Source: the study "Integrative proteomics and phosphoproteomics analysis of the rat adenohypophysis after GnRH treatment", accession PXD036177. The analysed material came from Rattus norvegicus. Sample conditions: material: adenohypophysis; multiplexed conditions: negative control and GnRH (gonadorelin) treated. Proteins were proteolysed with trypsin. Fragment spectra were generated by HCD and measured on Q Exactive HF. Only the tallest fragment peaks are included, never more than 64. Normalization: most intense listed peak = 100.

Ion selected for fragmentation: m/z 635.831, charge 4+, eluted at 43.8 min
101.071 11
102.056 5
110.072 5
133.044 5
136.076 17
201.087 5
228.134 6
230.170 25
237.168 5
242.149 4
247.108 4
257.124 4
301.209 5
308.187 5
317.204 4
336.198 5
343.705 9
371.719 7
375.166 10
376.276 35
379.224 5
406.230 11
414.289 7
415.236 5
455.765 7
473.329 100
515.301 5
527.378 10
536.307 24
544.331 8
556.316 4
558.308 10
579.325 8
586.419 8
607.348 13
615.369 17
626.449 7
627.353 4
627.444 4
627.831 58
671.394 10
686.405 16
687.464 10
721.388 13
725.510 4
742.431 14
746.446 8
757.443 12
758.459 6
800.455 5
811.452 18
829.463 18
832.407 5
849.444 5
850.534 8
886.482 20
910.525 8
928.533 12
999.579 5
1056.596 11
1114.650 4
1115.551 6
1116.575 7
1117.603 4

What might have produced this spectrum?
[+229.1629]-VSQAAAELQQYC[+57.0215]IQNAC[+57.0215]K[+229.1629] [99%]

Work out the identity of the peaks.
[(101.071, "imm. Q"), (102.056, "imm. E"), (133.044, "imm. C(cam)"), (136.076, "imm. Y"), (230.170, "whole tag"), (376.276, "y(1)"), (536.307, "y(2)"), (544.331, "b(3)"), (607.348, "y(3)"), (615.369, "b(4)"), (686.405, "b(5)"), (721.388, "y(4)"), (757.443, "b(6)"), (849.444, "y(5)"), (886.482, "b(7)"), (999.579, "b(8)")]
Likely also present: [+229.1629]-AEQLASVQYTLPK[+229.1629], charge 3, m/z 636.04; its peaks: y(2) 473.329, b(3) 558.308, b(4) 671.394, y(4) 687.464, b(5) 742.431, b(6) 829.463, b(7) 928.533, b(8) 1056.596